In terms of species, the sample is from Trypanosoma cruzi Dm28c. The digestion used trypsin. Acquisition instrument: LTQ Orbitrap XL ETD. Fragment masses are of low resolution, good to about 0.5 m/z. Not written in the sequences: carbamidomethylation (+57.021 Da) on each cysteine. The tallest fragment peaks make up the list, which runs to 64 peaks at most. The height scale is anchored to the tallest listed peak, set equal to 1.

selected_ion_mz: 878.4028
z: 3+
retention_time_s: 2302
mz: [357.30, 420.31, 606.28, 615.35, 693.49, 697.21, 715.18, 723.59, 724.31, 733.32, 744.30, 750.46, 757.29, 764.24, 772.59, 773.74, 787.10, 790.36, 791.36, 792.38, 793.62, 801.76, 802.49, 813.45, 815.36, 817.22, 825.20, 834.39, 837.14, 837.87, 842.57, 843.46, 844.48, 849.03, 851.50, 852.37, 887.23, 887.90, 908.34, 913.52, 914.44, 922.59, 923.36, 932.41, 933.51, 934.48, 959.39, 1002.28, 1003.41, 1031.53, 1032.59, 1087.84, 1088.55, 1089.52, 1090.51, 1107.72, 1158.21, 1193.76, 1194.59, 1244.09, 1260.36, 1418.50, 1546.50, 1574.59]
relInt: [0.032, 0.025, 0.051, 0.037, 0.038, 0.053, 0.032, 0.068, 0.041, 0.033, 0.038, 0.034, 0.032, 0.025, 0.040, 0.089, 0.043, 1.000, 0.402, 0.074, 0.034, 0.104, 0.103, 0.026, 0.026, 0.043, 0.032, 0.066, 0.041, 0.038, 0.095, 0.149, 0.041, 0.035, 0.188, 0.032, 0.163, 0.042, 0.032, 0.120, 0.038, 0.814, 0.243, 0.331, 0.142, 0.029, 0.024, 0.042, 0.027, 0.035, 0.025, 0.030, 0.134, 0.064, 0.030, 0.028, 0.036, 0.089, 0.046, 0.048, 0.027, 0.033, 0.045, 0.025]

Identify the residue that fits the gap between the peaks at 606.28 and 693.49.
Gap 87.21: serine (S), residue mass 87.03.

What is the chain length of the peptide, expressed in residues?
The peptide is 25 residues long.

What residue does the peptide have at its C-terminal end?
Residue: lysine (K).

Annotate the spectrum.
420.31 (y4) | 606.28 (y6 +GE) | 693.49 (y7 +S) | 790.36 (y8 +P) | 932.41 (y10 +AA) | 1031.53 (y11 +V) | 1088.55 (y12 +G) | 357.30 (b3 +KID) | 615.35 (b5 +EE) | 744.30 (b6 +E) | 1002.28 (b8 +EE) | 1260.36 (b10 +EE) | 773.74 (b13^2+ +GEV) | 801.76 (b14^2+ +G) | 851.50 (b15^2+ +V) | 887.23 (b16^2+ +A) | 922.59 (b17^2+ +A) | 1107.72 (b21^2+) | 1158.21 (b22^2+ +T) | 1193.76 (b23^2+ +A) | 843.46 (y9-18) | 842.57 (b15-18^2+) | 913.52 (b17-18^2+) | 791.36 (y8 isotope) | 844.48 (y9-18 isotope) | 933.51 (y10 isotope) | 1003.41 (b8 isotope) | 1032.59 (y11 isotope) | 1089.52 (y12 isotope)

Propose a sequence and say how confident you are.
KIDEEEEEEEGEVGVAAPSGETATK (confident)

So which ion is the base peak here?
The m/z 790.36 peak is y8, meaning the last 8 residues (PSGETATK), charge 1+.